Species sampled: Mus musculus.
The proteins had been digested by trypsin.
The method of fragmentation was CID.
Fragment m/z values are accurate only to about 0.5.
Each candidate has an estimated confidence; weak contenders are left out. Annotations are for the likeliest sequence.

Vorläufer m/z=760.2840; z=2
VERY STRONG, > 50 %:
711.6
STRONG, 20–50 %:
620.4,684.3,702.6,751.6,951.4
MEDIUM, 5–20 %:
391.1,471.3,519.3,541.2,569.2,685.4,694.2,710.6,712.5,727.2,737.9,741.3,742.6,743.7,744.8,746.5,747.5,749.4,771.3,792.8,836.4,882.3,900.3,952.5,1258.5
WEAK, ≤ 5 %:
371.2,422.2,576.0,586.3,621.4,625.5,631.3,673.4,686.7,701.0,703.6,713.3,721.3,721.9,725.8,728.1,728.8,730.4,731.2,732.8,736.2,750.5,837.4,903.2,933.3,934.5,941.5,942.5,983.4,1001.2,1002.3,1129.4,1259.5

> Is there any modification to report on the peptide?
Yes, the peptide bears cyclisation to pyroglutamate on the N-terminus and phosphorylation on T3.

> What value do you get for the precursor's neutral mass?
In daltons, 1518.553, from (m/z − 1.00728) × 2.

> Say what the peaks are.
519.3 = y4, 620.4 = y5 +T, 749.4 = y6 +E, 836.4 = y7 +S, 951.4 = y8 +D, 422.2 = b3 +(-17.03)-QET(+79.97), 569.2 = b4 +F, 684.3 = b5 +D, 771.3 = b6 +S, 900.3 = b7 +E, 1129.4 = b9 +TQ, 1258.5 = b10 +E, 471.3 = b4-H3PO4, 586.3 = b5-H3PO4, 673.4 = b6-H3PO4, 882.3 = b7-H2O, 983.4 = b8-H2O, 541.2 = a4, 711.6 = parent-H3PO4++, 751.6 = parent-H2O++, 621.4 = y5 M+1, 685.4 = b5 M+1, 750.5 = y6 M+1, 837.4 = y7 M+1, 952.5 = y8 M+1, 1259.5 = b10 M+1

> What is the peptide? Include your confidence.
(-17.03)-QET(+79.97)FDSETQESR, very high

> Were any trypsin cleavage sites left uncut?
Zero missed sites.